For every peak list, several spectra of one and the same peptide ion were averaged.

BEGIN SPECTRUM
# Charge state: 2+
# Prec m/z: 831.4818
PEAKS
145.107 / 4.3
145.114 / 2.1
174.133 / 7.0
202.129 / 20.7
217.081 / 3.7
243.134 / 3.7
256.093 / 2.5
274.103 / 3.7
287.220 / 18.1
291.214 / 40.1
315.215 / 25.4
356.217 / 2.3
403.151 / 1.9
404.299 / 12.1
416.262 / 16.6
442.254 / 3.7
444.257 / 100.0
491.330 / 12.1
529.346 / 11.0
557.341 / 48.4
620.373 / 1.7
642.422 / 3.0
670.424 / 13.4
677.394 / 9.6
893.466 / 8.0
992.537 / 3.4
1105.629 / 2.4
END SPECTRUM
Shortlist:
1) (itraq4)-GLELLVSEGESIK(itraq4) [99%]
Modifications: an iTRAQ 4-plex tag on the N-terminus and an iTRAQ 4-plex tag on K13 | Formula: C68[13C]6H128N16[15N]2O24 | Theoretical neutral mass: 1660.9491 Da | Bonds covered: 11 of 12 | Protein match: Cytochrome f (petA, P56771)
Interpreted peaks: {"291.214": "y1", "404.299": "y2", "491.330": "y3", "620.373": "y4", "677.394": "y5", "893.466": "y7", "992.537": "y8", "1105.629": "y9", "202.129": "b1", "315.215": "b2", "444.257": "b3", "557.341": "b4", "670.424": "b5", "174.133": "a1", "287.220": "a2", "416.262": "a3", "529.346": "a4", "642.422": "a5", "217.081": "int(SE)", "243.134": "int(LE)", "256.093": "int(SEG-H2O)", "274.103": "int(SEG)", "356.217": "int(LEL)", "403.151": "int(SEGE)", "145.107": "whole tag"}

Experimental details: Organism(s): Arabidopsis thaliana. Which fragmentation method? HCD.